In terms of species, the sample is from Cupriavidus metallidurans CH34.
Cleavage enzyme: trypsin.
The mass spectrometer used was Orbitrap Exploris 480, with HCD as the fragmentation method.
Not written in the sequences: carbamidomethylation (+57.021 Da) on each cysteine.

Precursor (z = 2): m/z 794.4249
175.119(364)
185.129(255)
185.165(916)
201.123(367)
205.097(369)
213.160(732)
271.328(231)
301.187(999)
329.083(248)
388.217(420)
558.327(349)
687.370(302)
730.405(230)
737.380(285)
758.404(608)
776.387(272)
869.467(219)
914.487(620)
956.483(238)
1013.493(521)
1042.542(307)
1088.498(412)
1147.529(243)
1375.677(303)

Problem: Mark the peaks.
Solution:
m/z 301.19: y3+
m/z 388.22: y4+
m/z 558.33: y6+
m/z 687.37: y7+
m/z 758.40: y8+
m/z 914.49: y10+
m/z 1042.54: y11+
m/z 1375.68: y14+
m/z 213.16: b2+
m/z 1013.49: b10-NH3+
m/z 185.17: a2+
m/z 201.12: int. LS
m/z 205.10: int. FG

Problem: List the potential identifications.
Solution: VLFGEQGVAEGLSPGK
Probability correct: 99%
Other possibilities: none

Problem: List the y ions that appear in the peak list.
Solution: y3, y4, y6, y7, y8, y10, y11 and y14.

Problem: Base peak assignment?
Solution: The signal at m/z 301.187 is annotated y3+: the last 3 residues (PGK), charge 1+.

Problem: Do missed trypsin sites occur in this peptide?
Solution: None.

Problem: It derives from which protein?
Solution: Tartronate semialdehyde reductase (garR, Q1LMW1), residues 73 to 88.